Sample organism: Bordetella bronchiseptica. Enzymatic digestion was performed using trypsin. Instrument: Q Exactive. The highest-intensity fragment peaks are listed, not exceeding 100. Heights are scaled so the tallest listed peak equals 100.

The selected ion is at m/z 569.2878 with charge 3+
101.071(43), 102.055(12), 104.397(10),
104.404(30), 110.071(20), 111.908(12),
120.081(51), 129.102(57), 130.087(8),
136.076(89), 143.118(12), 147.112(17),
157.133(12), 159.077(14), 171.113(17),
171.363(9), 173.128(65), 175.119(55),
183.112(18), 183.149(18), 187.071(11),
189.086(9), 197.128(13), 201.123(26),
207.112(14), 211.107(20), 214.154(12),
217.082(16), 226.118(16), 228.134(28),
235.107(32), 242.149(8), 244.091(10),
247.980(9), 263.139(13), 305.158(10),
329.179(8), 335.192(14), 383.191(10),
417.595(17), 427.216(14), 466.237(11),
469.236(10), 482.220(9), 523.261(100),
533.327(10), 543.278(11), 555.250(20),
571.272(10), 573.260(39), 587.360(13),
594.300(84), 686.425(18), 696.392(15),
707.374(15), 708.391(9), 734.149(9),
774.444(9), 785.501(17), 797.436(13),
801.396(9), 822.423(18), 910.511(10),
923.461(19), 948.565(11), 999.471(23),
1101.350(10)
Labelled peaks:
imm F 120.08
y1 175.12
b2-17 226.12
b5-17^2+ 235.11
internal LAG 242.15
internal DAG 244.09
y2-17 305.16
b8-18^2+ 383.19
internal PLTD 427.22
y4 466.24
y5 523.26
b6-18 555.25
b6 573.26
y6 594.30
y7 707.37
y8 822.42
y9 923.46
b10 999.47
Leading candidate: NKDAGSPLTDLAGGSFR - near certain
Modifications: none
Formula: C72H116N22O26
Calculated mass: 1704.8431 Da
Source protein: oxoglutarate dehydrogenase (succinyl-transferring) (sucA, A0ABR4RIU2)
Location: 798-814
Organism: Bordetella bronchiseptica